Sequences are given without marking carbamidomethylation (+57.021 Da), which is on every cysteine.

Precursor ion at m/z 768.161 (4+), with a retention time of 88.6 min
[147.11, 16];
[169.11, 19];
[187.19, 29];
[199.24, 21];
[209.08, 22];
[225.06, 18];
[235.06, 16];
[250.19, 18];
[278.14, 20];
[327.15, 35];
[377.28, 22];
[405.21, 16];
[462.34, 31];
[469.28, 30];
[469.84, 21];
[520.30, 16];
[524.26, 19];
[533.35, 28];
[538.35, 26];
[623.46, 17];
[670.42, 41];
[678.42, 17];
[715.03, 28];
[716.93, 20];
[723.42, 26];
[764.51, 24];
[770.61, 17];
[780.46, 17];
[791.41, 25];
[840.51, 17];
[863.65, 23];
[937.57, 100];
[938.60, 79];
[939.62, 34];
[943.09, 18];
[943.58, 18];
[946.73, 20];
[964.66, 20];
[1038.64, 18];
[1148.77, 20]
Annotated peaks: 147.11 -> y1, 462.34 -> y4, 533.35 -> y5, 670.42 -> y6, 840.51 -> y8, 937.57 -> y9, 469.28 -> y9²⁺, 1038.64 -> y10, 538.35 -> b5, 764.51 -> b7, 863.65 -> b8, 964.66 -> b9, 1148.77 -> b11, 723.42 -> b13²⁺, 943.09 -> b17²⁺, 678.42 -> b18³⁺, 946.73 -> b9-H2O, 199.24 -> a2
Assignment: LLSHSLLVTLACHLPNDFTPAVHASLDK
Assignment confidence: secure
Modifications: only the fixed ones
Matched intensity: 48%
Cleavages seen: 14 of 27
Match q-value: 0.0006
Precursor neutral mass: 3068.615 Da

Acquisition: Enzyme: trypsin. Frag. method: HCD. MS2 resolution: low (0.5 m/z tolerance).